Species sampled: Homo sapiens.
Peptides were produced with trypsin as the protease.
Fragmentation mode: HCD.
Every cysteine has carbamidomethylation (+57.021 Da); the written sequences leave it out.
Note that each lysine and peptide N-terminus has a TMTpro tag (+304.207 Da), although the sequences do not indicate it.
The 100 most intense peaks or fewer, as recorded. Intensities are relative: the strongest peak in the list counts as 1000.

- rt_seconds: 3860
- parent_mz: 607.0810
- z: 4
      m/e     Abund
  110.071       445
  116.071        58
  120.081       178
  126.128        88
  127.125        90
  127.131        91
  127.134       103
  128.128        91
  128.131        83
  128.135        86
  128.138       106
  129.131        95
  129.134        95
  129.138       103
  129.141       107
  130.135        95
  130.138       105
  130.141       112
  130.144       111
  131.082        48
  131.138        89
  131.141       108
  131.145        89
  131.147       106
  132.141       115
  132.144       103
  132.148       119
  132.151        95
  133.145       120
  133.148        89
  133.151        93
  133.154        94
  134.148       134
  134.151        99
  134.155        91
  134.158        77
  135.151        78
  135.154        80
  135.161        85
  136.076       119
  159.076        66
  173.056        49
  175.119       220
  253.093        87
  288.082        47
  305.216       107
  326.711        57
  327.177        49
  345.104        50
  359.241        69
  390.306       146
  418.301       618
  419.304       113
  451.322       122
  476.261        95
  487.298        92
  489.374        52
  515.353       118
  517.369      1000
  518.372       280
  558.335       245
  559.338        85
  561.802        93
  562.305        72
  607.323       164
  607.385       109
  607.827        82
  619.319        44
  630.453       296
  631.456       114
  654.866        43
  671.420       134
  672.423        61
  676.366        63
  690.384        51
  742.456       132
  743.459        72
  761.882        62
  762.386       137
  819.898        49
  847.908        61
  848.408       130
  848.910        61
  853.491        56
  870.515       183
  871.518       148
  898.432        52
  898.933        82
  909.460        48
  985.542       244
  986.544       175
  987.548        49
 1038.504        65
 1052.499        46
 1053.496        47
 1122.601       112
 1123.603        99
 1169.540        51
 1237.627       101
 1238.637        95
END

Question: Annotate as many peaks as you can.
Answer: y1 = 175.119 | y3 = 359.241 | y4 = 487.298 | y5 = 558.335 | y6 = 671.420 | y7 = 742.456 | y8 = 870.515 | y9 = 985.542 | y10 = 1122.601 | y10++ = 561.802 | y11 = 1237.627 | y11++ = 619.319 | y14++ = 761.882 | y16++ = 847.908 | y17++ = 898.432 | b1 = 418.301 | b2 = 517.369 | b3 = 630.453 | y8-NH3 = 853.491 | a1 = 390.306 | a2 = 489.374 | int. TG-CO = 131.082 | int. TG = 159.076 | int. GD = 173.056 | int. DH = 253.093 | int. DGD = 288.082 | int. GDGD = 345.104 | imm. H = 110.071 | whole tag = 305.216 | reporter = 126.128 | reporter = 127.125 | reporter = 127.131 | reporter = 127.134 | reporter = 128.128 | reporter = 128.131 | reporter = 128.135 | reporter = 128.138 | reporter = 129.131 | reporter = 129.134 | reporter = 129.138 | reporter = 129.141 | reporter = 130.135 | reporter = 130.138 | reporter = 130.141 | reporter = 130.144 | reporter = 131.138 | reporter = 131.141 | reporter = 131.145 | reporter = 131.147 | reporter = 132.141 | reporter = 132.144 | reporter = 132.148 | reporter = 132.151 | reporter = 133.145 | reporter = 133.148 | reporter = 133.151 | reporter = 133.154 | reporter = 134.148 | reporter = 134.151 | reporter = 134.155 | reporter = 134.158 | reporter = 135.151 | reporter = 135.154 | reporter = 135.161 | b1 isotope = 419.304 | b2 isotope = 518.372 | y5 isotope = 559.338 | y10++ isotope = 562.305 | b3 isotope = 631.456 | y6 isotope = 672.423 | y7 isotope = 743.459 | y8 isotope = 871.518 | y17++ isotope = 898.933 | y9 isotope = 986.544 | y9 2nd isotope = 987.548 | y10 isotope = 1123.603 | y11 isotope = 1238.637

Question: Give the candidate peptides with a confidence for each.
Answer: IVITGDGDIDHDQALAQAIR
ID confidence: 99%